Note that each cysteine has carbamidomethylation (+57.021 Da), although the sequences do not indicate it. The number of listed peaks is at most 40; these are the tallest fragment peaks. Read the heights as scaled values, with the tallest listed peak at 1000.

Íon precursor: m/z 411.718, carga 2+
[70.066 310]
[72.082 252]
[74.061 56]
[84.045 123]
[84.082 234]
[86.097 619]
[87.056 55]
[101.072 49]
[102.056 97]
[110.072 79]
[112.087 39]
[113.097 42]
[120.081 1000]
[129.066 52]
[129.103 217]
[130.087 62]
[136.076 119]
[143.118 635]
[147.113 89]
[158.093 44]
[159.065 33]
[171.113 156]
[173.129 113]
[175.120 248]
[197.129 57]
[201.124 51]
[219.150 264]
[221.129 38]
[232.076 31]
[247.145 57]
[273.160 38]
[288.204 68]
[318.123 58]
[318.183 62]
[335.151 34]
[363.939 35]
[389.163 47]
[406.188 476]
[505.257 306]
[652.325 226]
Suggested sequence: GLFVACR
Probability: 0.99
Calculated mass: 821.4218 Da
Explained intensity: 69%
Protein match: DNA ligase 1 (LIG1, P18858)
Position in protein: 429-435
Protein's organism: Homo sapiens
Observed mass: 821.421 Da
Residues whose order the peaks leave open: G1-L2
Explained peaks:
72.082: immonium V
86.097: immonium L/I
112.087: immonium R-NH3
120.081: immonium F
143.118: a_2
158.093: y_1-NH3
171.113: b_2
175.120: y_1
219.150: int. FV-CO
232.076: int. AC
247.145: int. FV
318.123: y_2-NH3
318.183: b_3
335.151: y_2
389.163: y_3-NH3
406.188: y_3
505.257: y_4
652.325: y_5

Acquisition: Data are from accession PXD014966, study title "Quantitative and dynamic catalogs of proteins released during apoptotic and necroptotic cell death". The sample originates from Homo sapiens. Recorded for this sample: treatment: vehicle (DMSO); time: 7 h; method: label-free. Proteins were proteolysed with trypsin. The experiment used HCD for fragmentation.